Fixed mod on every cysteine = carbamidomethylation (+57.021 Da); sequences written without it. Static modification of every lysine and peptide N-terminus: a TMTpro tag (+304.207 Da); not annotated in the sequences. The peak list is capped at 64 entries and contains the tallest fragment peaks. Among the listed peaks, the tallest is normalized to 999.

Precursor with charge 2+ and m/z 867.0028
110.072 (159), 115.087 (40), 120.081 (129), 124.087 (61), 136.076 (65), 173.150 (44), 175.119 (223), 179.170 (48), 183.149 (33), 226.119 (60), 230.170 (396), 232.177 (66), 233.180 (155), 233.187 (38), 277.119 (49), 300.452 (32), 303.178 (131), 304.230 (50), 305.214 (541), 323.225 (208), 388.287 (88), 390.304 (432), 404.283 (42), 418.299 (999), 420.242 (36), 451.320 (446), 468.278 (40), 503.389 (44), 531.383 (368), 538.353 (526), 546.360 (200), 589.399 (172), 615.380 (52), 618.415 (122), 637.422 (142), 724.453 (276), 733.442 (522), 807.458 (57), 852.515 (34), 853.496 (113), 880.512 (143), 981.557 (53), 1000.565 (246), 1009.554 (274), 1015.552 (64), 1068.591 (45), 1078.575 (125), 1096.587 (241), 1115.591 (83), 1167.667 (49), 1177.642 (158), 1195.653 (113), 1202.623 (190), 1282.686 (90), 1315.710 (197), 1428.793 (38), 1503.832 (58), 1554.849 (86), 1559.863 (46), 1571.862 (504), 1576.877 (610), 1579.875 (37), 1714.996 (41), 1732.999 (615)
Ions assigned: {"451.320": "y1 +K", "538.353": "y2 +S", "637.422": "y3 +V", "724.453": "y4 +S", "853.496": "y5 +E", "1000.565": "y6 +F", "1115.591": "y7 +D", "1202.623": "y8 +S", "1315.710": "y9 +I", "418.299": "b1 +I", "531.383": "b2 +I", "618.415": "b3 +S", "733.442": "b4 +D", "880.512": "b5 +F", "1009.554": "b6 +E", "1096.587": "b7 +S", "1195.653": "b8 +V", "1282.686": "b9 +S", "1078.575": "b7-H2O", "1177.642": "b8-H2O", "390.304": "a1", "503.389": "a2", "852.515": "a5", "981.557": "a6", "1068.591": "a7", "1167.667": "a8", "1732.999": "precursor", "277.119": "internal FE", "120.081": "immonium F", "305.214": "intact tag"}
Sequence: IISDFESVSK (confidence 99%)
Mods: only the fixed ones | Formula: C66[13C]14H131N13[15N]4O24 | Theoretical neutral mass: 1731.9904 Da | Matched intensity: 65% | Source protein: Endoplasmic reticulum aminopeptidase 1 (ERAP1, Q9NZ08) | Organism: Homo sapiens | Observed mass: 1731.991 Da

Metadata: The analysed material came from Homo sapiens. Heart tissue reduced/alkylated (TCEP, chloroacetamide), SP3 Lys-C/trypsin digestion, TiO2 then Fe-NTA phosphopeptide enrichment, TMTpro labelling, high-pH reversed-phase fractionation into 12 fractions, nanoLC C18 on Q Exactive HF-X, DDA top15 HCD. Proteins were proteolysed with trypsin. Instrument: Q Exactive HF-X. Fragment m/z values are singly charged equivalents where a charge could be assigned, and as recorded otherwise.